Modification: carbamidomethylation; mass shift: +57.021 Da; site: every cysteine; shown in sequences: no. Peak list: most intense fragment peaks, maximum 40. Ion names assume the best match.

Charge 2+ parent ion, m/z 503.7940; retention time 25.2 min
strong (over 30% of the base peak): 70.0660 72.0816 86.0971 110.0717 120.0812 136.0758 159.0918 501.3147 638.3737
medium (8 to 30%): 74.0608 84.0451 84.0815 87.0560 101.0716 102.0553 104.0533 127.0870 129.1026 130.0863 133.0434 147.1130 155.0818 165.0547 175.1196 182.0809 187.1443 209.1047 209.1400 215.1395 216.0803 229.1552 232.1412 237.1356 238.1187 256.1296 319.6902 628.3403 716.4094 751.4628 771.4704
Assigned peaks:
  175.1196 y1
  232.1412 y2
  501.3147 y5
  638.3737 y6
  319.6902 y6^2
  751.4628 y7
  155.0818 b2
  256.1296 b3
  238.1187 b3-18
  127.0870 a2
  187.1443 internal TL-28
  215.1395 internal TL
  70.0660 immonium P
  72.0816 immonium V
  74.0608 immonium T
  86.0971 immonium L/I
  110.0717 immonium H
Proposed sequence: GPTLHGVIGR (near certain, 99%)
Molecular formula: C44H75N15O12; Calculated monoisotopic mass: 1005.5720 Da; Error: +1.5 ppm; Bonds covered: 6 of 9; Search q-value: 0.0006; Measured neutral mass: 1005.573 Da; Termini: one end was not made by the enzyme; Order not fixed by the main ion series: G1-P2, G6-I8

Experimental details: Proteolysis: trypsin. Spectra were acquired by HCD fragmentation.